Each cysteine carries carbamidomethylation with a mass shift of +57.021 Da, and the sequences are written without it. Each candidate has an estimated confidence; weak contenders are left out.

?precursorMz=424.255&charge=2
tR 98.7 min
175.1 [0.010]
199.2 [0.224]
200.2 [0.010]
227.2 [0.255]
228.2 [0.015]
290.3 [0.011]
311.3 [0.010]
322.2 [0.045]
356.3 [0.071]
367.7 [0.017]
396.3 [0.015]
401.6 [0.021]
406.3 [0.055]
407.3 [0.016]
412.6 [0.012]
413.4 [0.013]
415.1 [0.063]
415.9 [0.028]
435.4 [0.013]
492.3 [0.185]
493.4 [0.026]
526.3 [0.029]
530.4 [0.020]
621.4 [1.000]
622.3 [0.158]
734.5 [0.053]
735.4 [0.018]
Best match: ILEGIFR, probability 0.99
Modified residues: none
Molecular formula: C40H66N10O10
Theoretical neutral mass: 846.4963 Da
Share of listed intensity explained: 89%
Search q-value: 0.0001
Residues whose order the peaks leave open: G4-I5
Marked peaks: 175.1 [y1], 199.2 [a2], 227.2 [b2], 322.2 [y2], 356.3 [b3], 415.1 [precursor-H2O^2], 492.3 [y4], 493.4 [y4 isotope], 526.3 [b5], 621.4 [y5], 622.3 [y5 isotope], 734.5 [y6], 735.4 [y6 isotope]

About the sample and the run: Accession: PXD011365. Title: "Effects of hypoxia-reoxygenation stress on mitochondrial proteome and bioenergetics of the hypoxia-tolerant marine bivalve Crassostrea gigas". The specimen is from Magallana gigas. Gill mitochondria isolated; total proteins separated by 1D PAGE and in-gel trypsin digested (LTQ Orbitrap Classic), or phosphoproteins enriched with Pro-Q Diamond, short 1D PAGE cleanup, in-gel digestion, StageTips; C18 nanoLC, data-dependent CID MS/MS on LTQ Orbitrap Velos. Sample conditions: material: gill mitochondria; extract: phosphoprotein-enriched mitochondrial proteins. Digest: trypsin. MS/MS fragmentation: CID. Fragment m/z values are accurate only to about 0.5.